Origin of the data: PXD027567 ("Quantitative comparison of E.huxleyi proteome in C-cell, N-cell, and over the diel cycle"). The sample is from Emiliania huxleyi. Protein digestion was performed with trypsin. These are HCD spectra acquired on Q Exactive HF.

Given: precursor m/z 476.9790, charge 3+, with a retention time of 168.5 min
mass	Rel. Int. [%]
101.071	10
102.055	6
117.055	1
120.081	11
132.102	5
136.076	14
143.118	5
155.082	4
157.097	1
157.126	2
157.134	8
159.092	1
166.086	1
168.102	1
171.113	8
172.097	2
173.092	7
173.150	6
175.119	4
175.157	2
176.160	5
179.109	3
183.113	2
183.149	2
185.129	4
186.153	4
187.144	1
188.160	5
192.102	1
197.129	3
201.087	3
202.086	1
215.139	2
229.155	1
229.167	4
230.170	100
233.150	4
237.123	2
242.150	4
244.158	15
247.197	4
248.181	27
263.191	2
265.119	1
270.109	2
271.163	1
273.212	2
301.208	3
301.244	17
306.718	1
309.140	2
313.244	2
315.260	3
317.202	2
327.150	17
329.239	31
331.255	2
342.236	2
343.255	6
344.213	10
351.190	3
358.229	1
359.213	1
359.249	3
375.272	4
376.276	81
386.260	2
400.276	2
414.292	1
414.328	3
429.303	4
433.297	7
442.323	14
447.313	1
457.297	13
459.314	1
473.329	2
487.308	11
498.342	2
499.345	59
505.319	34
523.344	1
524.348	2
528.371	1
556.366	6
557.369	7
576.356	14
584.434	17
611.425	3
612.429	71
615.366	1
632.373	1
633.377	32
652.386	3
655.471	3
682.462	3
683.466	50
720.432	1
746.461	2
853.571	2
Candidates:
- (tmt)-VIGLALGAEK(tmt) (confidence 99%)
PTMs: a TMT 6/10/11-plex tag on the N-terminus and a TMT 6/10/11-plex tag on K10; Formula: C60[13C]8H119N13[15N]2O17; Calculated monoisotopic mass: 1427.9117 Da; Cleavages seen: 9 of 9; Protein's organism: Emiliania huxleyi; Order not shown by the fragments: none
What each peak is: 102.055 [E immonium], 143.118 [internal IG-CO], 157.134 [internal LA-CO], 171.113 [internal IG], 173.092 [internal AE-CO], 185.129 [internal LA], 201.087 [internal AE], 230.170 [cleaved tag], 242.150 [internal GLA], 244.158 [y2-H2O++], 301.244 [a1], 329.239 [b1], 359.249 [y1-NH3], 376.276 [y1], 414.328 [a2], 442.323 [b2], 487.308 [y2-H2O], 499.345 [b3], 505.319 [y2], 576.356 [y3], 584.434 [a4], 612.429 [b4], 615.366 [y4-H2O], 633.377 [y4], 655.471 [a5], 683.466 [b5], 746.461 [y5], 853.571 [b7]